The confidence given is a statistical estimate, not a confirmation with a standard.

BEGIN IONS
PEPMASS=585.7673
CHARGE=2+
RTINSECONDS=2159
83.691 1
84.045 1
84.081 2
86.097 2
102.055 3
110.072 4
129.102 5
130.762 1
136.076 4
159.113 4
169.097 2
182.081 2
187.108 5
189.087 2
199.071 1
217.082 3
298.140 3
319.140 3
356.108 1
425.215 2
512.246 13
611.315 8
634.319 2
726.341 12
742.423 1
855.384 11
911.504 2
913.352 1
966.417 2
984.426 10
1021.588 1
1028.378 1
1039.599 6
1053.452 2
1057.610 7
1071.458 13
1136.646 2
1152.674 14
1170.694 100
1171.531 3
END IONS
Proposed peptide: VSEEDVSSRY (0.99)
Mods: none
Elemental formula: C48H75N13O21
Monoisotopic mass: 1169.5200 Da
Mass error: +0.0 ppm
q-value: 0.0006
Source protein: PRKC apoptosis WT1 regulator protein (PAWR, Q96IZ0)
Position in protein: 232-241
Organism: Homo sapiens
Matched peaks:
mz,ion
84.045,E-18 immonium
102.055,E immonium
136.076,Y immonium
159.113,a2
169.097,b2-18
182.081,y1
187.108,b2
298.140,b3-18
425.215,y3
512.246,y4
611.315,y5
726.341,y6
855.384,y7
966.417,y8-18
984.426,y8
1053.452,y9-18
1071.458,y9

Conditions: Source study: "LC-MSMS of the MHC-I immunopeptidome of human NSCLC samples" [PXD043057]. Species sampled: Homo sapiens. Keep in mind that nobody digested this sample with a protease before measuring it. Acquisition was done on orbitrap.